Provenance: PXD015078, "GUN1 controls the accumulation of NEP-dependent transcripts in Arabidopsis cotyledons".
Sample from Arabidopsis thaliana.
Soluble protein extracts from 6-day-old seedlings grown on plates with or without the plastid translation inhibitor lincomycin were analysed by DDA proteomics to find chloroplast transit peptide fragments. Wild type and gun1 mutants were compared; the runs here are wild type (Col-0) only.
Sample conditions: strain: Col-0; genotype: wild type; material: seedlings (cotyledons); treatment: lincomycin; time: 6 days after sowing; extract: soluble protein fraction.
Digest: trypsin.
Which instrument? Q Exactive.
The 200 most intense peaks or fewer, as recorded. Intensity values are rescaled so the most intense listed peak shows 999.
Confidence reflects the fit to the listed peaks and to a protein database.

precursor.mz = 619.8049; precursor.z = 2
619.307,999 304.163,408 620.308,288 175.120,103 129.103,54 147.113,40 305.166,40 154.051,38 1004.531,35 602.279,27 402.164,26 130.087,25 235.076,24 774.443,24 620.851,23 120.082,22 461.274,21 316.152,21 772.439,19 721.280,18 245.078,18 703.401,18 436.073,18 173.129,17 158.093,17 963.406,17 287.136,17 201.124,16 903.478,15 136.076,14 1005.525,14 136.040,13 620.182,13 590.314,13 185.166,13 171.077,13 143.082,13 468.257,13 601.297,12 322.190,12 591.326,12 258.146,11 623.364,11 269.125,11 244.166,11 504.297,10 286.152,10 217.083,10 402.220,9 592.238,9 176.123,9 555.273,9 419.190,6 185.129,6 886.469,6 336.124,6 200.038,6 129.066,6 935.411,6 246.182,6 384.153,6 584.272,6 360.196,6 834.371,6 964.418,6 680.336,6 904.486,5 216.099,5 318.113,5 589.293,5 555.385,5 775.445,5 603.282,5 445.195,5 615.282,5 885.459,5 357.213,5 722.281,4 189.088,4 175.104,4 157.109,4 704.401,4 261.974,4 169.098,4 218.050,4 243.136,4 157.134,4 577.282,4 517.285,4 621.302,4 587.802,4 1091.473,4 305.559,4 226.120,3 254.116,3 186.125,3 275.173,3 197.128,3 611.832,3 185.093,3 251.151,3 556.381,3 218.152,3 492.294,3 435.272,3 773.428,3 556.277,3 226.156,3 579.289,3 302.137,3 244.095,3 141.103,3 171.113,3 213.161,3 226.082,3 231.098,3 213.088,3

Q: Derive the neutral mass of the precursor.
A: 1237.595 Da. Working: subtract the proton mass 1.00728 from the m/z, then multiply by 2.

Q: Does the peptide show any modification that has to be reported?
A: Yes, this peptide carries oxidation on M2.

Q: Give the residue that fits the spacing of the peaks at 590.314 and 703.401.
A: The spacing of 113.087 matches leucine or isoleucine (L/I), whose residue mass is 113.084.

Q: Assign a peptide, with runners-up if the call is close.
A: SM(ox)TEALESQVK [99%]

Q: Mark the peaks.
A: 129.103 y1-H2O, 130.087 y1-NH3, 147.113 y1, 171.077 b2-CH4SO, 235.076 b2, 246.182 y2, 318.113 b3-H2O, 336.124 b3, 357.213 y3-NH3, 461.274 y4, 587.802 p-CH4SO²⁺, 590.314 y5, 703.401 y6, 704.401 y6 13C, 774.443 y7, 775.445 y7 13C, 903.478 y8, 904.486 y8 13C, 1004.531 y9

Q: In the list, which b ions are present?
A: b2 and b3.

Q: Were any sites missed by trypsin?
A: No, none.